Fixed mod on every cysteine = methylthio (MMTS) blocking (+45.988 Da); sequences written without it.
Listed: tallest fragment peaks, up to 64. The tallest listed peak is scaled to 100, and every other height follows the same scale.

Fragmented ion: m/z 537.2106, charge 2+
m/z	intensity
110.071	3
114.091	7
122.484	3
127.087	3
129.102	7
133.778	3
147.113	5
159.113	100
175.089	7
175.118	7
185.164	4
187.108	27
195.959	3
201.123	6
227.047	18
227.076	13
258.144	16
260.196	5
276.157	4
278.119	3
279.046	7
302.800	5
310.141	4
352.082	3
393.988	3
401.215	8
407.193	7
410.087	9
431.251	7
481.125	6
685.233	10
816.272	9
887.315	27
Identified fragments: 147.11 (y1 +K), 276.16 (y2 +E), 407.19 (y3 +M), 685.23 (y5 +CE), 816.27 (y6 +M), 887.32 (y7 +A), 187.11 (b2 +SV), 258.14 (b3 +A), 129.10 (y1-H2O), 159.11 (a2), 279.05 (internal-CE), 352.08 (internal-AMC), 410.09 (internal-MCE), 481.13 (internal-AMCE)
Candidates, best first:
  SVAMCEMEK [99%]
Calculated monoisotopic mass: 1072.4061 Da
Backbone bonds with an ion: 6 of 8
Protein: Rho-associated protein kinase 1 (ROCK1, Q13464)
Species: Homo sapiens

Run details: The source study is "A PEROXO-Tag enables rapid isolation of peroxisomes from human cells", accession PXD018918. The sample was prepared from Homo sapiens. Proteolytic enzyme: trypsin. Tandem mass spectra were obtained on Q Exactive HF-X.